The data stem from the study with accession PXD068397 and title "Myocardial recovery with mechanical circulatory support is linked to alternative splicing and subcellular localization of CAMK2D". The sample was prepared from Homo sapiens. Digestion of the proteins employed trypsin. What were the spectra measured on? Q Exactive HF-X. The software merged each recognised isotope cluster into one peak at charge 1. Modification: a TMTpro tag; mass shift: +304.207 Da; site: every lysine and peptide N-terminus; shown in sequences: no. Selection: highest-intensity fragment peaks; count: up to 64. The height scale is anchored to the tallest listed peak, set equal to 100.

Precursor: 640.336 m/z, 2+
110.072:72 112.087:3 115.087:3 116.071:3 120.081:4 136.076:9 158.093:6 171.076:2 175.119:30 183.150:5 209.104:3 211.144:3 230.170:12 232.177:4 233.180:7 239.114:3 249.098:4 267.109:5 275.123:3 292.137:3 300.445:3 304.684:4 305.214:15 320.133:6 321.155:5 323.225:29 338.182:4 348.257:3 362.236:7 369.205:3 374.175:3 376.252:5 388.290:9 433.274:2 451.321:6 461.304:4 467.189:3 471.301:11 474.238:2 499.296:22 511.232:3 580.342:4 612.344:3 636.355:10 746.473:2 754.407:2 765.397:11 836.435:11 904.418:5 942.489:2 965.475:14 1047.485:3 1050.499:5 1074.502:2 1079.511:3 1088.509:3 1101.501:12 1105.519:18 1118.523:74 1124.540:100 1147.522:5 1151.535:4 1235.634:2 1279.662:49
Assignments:
175.119	y(1) +R
338.182	y(2) +Y
904.418	y(8)
376.252	b(1) +A
433.274	b(2) +G
580.342	b(3) +F
754.407	b(5) +SS
942.489	b(7) +TS
158.093	y(1)-NH3
321.155	y(2)-NH3
348.257	a(1)
1279.662	p
112.087	imm(R-NH3)
120.081	imm(F)
136.076	imm(Y)
305.214	cleaved tag
Putative peptide: AGFSSTSYR
P(correct): 90%
Modifications: only the fixed ones; Chemical formula: C50[13C]7H87N13[15N]2O18; Monoisotopic mass: 1278.6529 Da; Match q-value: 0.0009; Organism: Homo sapiens